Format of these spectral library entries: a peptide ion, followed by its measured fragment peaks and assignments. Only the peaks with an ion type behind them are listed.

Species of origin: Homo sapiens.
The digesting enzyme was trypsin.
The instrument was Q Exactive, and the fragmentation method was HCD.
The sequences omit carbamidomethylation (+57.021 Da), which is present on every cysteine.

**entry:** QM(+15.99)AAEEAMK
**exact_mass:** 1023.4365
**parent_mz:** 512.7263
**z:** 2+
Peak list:
84.045,0.08[imm(E-18)] 84.081,0.26[imm(K-17)] 101.071,0.10[a1] 102.055,0.07[imm(E)] 104.053,0.11[imm(M)]
129.102,0.41[y1-18] 130.086,0.12[y1-17] 147.113,0.28[y1] 259.074,0.30[b2-17] 278.153,0.11[y2]
330.109,0.24[b3-17] 349.189,0.12[y3] 401.151,0.07[b4-17] 478.233,0.13[y4] 503.720,1.00[parent-18(2+)]
607.276,0.19[y5] 678.312,0.22[y6] 729.284,0.10[b7-18] 749.348,0.51[y7] 860.324,0.06[b8-18]
Confidence: very high, 99%

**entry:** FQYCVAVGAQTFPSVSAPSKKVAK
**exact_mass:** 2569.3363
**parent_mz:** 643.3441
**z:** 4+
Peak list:
201.123,0.55[y2-17] 276.134,0.23[b2] 400.245,0.10[y12(3+)] 599.219,0.12[b4] 599.861,1.00[y12(2+)]
673.395,0.38[y13(2+)] 698.292,0.23[b5] 723.917,0.45[y14(2+)] 757.494,0.23[y7] 769.330,0.45[b6]
778.942,0.10[y15-18(2+)] 779.436,0.32[y15-17(2+)] 787.945,0.24[y15(2+)] 823.470,0.12[y16(2+)] 842.973,0.15[y17-18(2+)]
843.472,0.17[y17-17(2+)] 851.977,0.45[y17(2+)] 868.394,0.11[b7] 901.515,0.11[y18(2+)] 915.567,0.22[y9]
925.421,0.15[b8] 1101.648,0.09[y11] 1198.717,0.52[y12]
Confidence: very high, 99%

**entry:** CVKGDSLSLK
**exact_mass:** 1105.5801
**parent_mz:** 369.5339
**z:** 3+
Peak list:
84.081,0.39[imm(K-17)] 86.097,1.00[imm(L/I)] 88.040,0.03[imm(D)] 129.102,0.62[y1-18] 130.086,0.26[y1-17]
133.043,0.10[a1] 147.113,0.48[y1] 173.128,0.20[internal SL-28] 174.118,0.03[y3(2+)] 201.123,0.09[internal SL]
230.660,0.04[y4(2+)] 232.111,0.19[a2] 260.107,0.06[b2] 260.197,0.13[y2] 280.629,0.05[b5(2+)]
301.149,0.05[internal KGD] 315.139,0.07[b6-18(2+)] 324.144,0.03[b6(2+)] 347.229,0.56[y3] 363.531,0.05[parent-18(3+)]
363.861,0.07[parent-17(3+)] 388.181,0.06[internal KGDS] 415.738,0.03[y8-17(2+)] 424.249,0.09[y8(2+)] 460.313,0.10[y4]
473.783,0.03[y9(2+)] 543.225,0.05[b5-17] 547.345,0.08[y5] 560.249,0.06[b5] 629.268,0.09[b6-18]
630.259,0.07[b6-17] 647.281,0.23[b6] 719.390,0.09[y7] 760.365,0.03[b7]
Confidence: very high, 99%